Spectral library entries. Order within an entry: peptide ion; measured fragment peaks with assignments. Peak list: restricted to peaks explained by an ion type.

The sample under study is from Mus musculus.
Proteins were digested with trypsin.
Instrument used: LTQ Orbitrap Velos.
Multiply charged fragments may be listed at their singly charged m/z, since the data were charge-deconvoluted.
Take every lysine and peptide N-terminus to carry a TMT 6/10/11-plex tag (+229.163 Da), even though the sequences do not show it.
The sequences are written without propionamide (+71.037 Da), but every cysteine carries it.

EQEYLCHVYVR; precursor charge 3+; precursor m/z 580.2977
> 892.464[54] <b5>
> 847.437[90] <y6>
> 779.382[98] <b4>
> 673.388[65] <y5>
> 616.318[72] <b3>
> 536.326[69] <y4>
> 487.274[31] <b2>
> 437.253[42] <y3>
> 337.192[26] <y5^2>
> 175.121[34] <y1>
> 136.077[100] <imm. Y>
> 110.072[75] <imm. H>
Assignment confidence: 0.99